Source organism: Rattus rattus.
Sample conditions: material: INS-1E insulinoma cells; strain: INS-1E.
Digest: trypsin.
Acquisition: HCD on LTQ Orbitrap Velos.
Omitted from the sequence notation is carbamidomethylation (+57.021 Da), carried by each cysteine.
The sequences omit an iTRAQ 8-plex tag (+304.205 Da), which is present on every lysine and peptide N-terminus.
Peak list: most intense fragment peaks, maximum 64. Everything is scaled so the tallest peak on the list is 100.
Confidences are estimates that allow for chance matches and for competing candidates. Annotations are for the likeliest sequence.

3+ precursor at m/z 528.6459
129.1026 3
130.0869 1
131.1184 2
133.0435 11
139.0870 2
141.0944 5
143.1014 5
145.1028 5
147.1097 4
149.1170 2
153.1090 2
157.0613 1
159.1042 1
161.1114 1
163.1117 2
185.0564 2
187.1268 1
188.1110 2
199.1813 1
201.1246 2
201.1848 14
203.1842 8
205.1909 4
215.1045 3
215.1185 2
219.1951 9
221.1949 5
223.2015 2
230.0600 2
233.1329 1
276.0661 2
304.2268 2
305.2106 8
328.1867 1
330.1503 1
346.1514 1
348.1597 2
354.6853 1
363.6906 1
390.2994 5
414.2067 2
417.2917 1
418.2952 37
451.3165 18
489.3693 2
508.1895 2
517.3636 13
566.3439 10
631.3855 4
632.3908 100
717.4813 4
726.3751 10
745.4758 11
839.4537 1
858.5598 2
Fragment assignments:
ion	m/z
C(cam) immonium	133.04
internal-VD	215.10
internal-CD	276.07
cleaved tag	305.21
internal-VDI	328.19
y3-H2O 2+	354.69
y3 2+	363.69
a1	390.30
b1	418.30
y1	451.32
a2	489.37
b2	517.36
y2	566.34
b3	632.39
a4	717.48
y3	726.38
b4	745.48
y4	839.45
b5	858.56
Proposed sequence: LVDIICDK
How sure: 0.99
PTMs: only the fixed ones | Precursor error: -3.5 ppm | Matched intensity: 69% | Bonds covered: 7 of 7 | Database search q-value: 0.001 | Observed mass: 1582.916 Da